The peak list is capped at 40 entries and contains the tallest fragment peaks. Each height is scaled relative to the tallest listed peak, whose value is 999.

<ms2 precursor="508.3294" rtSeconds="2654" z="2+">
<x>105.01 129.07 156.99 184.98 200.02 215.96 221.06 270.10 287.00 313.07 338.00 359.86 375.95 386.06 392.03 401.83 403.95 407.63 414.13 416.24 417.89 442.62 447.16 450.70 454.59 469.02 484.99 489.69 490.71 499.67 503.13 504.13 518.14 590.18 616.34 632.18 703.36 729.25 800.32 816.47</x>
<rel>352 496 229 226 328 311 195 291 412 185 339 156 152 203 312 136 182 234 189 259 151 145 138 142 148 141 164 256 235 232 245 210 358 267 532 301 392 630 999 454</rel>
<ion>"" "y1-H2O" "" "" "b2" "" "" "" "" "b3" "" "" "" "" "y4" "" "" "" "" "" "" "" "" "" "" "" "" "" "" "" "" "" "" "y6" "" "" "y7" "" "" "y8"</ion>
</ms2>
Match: AKIIVVTSGK
Probability: 0.90
Mods: none
Monoisotopic mass: 1014.6437 Da
Error: +0.5 ppm
Share of listed intensity explained: 21%
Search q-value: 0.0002
Measured neutral mass: 1014.644 Da

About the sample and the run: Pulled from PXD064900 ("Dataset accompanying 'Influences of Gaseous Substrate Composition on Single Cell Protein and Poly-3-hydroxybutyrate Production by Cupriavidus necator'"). Species: Cupriavidus necator H16. Cell lysis and trypsin digestion by pressure cycling; nanoLC 240 min on Ultimate 3000 with Orbitrap Fusion Lumos, data-dependent OT-IT acquisition; label-free quantification in Proteome Discoverer. Experimental condition: strain: H16 (ATCC 17699); material: cell pellet; medium: defined minimal medium DSM 55 modified. The protease used was trypsin. Note that the instrument was Orbitrap Fusion Lumos. Fragment masses are of low resolution, good to about 0.5 m/z.